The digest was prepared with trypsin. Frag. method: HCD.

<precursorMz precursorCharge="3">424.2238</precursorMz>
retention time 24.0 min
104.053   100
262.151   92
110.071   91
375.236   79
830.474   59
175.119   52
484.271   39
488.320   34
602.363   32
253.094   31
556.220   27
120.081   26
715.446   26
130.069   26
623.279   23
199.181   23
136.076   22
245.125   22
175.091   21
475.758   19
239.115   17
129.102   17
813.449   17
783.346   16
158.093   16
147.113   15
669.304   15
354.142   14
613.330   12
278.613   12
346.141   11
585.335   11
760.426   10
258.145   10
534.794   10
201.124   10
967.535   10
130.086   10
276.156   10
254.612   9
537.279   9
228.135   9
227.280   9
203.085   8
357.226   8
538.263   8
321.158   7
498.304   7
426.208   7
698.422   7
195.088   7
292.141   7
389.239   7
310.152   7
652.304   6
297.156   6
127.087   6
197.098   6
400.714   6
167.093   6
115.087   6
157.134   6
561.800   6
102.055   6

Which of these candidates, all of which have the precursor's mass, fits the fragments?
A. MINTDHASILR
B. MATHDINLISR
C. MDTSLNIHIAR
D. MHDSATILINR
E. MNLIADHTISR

Choice B (MATHDINLISR). Number of matched b and y ions: 3 for A, 15 for B, 1 for C, 1 for D and 4 for E.

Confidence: almost certain, 99%
Peaks accounted for:
- 104.053: imm M
- 262.151: y2
- 110.071: imm H
- 375.236: y3
- 830.474: y7
- 175.119: y1
- 484.271: y8++
- 488.320: y4
- 602.363: y5
- 253.094: internal HD
- 556.220: b5
- 715.446: y6
- 245.125: y2-NH3
- 175.091: a2
- 475.758: y8-NH3++
- 239.115: internal TH
- 813.449: y7-NH3
- 783.346: b7
- 158.093: y1-NH3
- 669.304: b6
- 354.142: internal THD
- 278.613: b5++
- 585.335: y5-NH3
- 534.794: y9++
- 201.124: internal IS
- 967.535: y8
- 228.135: internal IN
- 203.085: b2
- 357.226: y3-H2O
- 698.422: y6-NH3
- 292.141: internal ATH-H2O
- 310.152: internal ATH
- 561.800: y10-NH3++